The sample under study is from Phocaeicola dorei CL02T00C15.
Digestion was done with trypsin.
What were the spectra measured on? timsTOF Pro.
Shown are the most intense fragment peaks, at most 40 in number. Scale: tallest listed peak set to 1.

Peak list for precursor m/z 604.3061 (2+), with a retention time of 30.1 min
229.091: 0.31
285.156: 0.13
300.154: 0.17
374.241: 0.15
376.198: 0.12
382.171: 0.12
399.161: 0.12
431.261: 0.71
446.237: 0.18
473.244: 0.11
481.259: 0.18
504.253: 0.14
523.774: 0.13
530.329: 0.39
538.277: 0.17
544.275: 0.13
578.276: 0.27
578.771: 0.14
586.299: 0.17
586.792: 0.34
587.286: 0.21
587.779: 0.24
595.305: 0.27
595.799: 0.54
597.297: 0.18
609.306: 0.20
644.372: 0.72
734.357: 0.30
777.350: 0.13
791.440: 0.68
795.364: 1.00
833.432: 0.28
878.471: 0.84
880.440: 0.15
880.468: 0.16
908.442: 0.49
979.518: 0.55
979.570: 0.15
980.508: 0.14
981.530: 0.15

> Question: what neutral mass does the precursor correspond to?
First m/z − 1.00728, then × 2: 1206.598 Da.

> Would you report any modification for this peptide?
Modifications to report: none.

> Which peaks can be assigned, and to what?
{"374.24": "y4+", "431.26": "y5+ +G", "530.33": "y6+ +V", "644.37": "y7+ +N", "791.44": "y8+ +F", "878.47": "y9+ +S", "979.52": "y10+ +T", "229.09": "b2+ +NN", "777.35": "b7+", "481.26": "y10-H2O++", "538.28": "y11-H2O++", "399.16": "b4-H2O+", "595.31": "prec-H2O++", "595.80": "prec-NH3++", "285.16": "int VGAG"}

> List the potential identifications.
* NNTSFNVGAGVK (99%)

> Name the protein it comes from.
Membrane protein (CE91St7_17410, A0A076IZG6), residues 138 to 149.

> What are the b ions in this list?
b2 and b7.

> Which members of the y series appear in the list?
y4, y5, y6, y7, y8, y9 and y10.

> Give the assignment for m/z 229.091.
mz=229.091; ion=b2+; description=the first 2 residues (NN), charge 1+